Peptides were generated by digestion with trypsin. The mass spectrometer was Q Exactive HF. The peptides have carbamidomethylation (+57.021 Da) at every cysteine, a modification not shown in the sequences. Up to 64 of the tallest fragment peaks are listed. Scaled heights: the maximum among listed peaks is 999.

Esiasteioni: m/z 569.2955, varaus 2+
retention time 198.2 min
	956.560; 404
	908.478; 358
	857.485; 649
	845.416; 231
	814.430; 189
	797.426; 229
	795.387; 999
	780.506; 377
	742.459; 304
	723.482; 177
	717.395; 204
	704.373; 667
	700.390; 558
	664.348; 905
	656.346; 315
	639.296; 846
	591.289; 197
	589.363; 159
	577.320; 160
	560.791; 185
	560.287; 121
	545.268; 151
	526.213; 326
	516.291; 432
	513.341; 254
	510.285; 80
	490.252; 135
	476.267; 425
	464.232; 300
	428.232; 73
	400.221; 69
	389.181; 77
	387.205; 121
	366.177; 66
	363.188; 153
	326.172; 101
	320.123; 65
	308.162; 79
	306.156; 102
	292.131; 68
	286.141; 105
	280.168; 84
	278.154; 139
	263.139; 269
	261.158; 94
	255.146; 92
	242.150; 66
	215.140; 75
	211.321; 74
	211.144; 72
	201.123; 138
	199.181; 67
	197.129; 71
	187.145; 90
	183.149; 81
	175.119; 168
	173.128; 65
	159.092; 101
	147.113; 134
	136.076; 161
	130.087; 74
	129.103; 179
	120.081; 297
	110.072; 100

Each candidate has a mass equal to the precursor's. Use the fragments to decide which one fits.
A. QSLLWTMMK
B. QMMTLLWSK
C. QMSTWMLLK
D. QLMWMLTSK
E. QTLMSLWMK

E. b and y ions matched in the spectrum: 2 for A, 1 for B, 1 for C, 2 for D and 7 for E.

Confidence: 99%
Explained peaks: 129.103 y1-H2O+ | 130.087 y1-NH3+ | 147.113 y1+ | 159.092 Imm-W | 278.154 y2+ | 326.172 b3-NH3+ | 387.205 SLW internal | 464.232 y3+ | 560.287 precursor-H2O++ | 560.791 precursor-NH3++ | 577.320 y4+ | 656.346 b6-H2O+ | 664.348 y5+ | 795.387 y6+ | 908.478 y7+